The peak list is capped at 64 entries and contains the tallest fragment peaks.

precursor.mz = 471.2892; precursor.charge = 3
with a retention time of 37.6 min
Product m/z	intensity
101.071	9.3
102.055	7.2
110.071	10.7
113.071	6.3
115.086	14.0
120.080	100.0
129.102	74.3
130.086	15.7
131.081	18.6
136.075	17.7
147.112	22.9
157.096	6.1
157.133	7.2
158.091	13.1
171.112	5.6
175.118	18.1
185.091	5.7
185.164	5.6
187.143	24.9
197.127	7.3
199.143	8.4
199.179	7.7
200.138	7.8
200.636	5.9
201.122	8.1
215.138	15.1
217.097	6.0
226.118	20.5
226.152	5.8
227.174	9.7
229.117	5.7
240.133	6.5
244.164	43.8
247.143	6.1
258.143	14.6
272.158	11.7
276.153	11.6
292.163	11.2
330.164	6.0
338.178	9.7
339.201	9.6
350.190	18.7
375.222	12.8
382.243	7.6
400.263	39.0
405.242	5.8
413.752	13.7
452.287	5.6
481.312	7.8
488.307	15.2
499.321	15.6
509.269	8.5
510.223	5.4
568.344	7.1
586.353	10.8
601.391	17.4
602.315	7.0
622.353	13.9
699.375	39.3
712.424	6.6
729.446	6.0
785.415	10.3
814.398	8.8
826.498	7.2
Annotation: 101.071 -> imm(Q), 102.055 -> imm(E), 129.102 -> y1-H2O, 130.086 -> y1-NH3, 147.112 -> y1, 200.138 -> b2, 258.143 -> y2-H2O, 272.158 -> int. ALS, 276.153 -> y2, 339.201 -> int. PQI, 375.222 -> y3, 382.243 -> b4-H2O, 405.242 -> y7-NH3++, 413.752 -> y7++, 452.287 -> int. PQIL, 481.312 -> b5-H2O, 488.307 -> y4, 499.321 -> b5, 568.344 -> b6-H2O, 586.353 -> b6, 601.391 -> y5, 712.424 -> y6-NH3, 729.446 -> y6, 826.498 -> y7
Top hit: KALSVSPQILVEK (99%)
Modifications: none | Chemical formula: C64H114N16O19 | Precursor error: +0.8 ppm | Explained intensity: 35% | Organism: Phaeodactylum tricornutum | Measured neutral mass: 1410.846 Da

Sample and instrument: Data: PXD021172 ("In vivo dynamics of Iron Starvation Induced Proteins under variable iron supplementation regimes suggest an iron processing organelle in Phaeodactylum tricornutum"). Sample species: Phaeodactylum tricornutum. Recorded for this sample: material: cells. The protease here was trypsin. MS used: Q Exactive Plus.